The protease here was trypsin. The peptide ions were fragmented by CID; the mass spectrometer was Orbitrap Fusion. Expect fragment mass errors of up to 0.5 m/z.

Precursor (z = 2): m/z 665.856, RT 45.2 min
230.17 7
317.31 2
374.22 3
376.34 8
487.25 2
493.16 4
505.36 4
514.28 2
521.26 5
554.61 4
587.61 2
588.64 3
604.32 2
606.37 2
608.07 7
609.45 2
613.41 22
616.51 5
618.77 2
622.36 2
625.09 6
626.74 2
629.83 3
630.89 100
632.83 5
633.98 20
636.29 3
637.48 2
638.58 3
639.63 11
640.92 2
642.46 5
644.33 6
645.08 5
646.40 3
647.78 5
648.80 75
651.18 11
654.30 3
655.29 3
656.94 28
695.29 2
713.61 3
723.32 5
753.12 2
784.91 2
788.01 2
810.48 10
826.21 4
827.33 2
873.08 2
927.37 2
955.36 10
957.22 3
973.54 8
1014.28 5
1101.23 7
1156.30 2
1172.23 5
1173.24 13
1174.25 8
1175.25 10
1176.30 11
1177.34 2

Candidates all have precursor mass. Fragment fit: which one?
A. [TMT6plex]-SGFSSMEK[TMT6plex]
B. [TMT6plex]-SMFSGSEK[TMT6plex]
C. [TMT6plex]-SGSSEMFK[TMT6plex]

A; [TMT6plex]-SGFSSMEK[TMT6plex]. Matched ions (b and y): 14 for A, 6 for B and 7 for C.

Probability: 99%
What each peak is: 656.94 precursor-H2O 2+ | 810.48 y5 | 955.36 b7 | 376.34 y1 | 608.07 b4 | 723.32 y4 | 521.26 b3 | 826.21 b6 | 505.36 y2 | 493.16 a3 | 636.29 y3 | 374.22 b2 | 695.29 b5 | 487.25 y2-H2O | 827.33 b6 M+1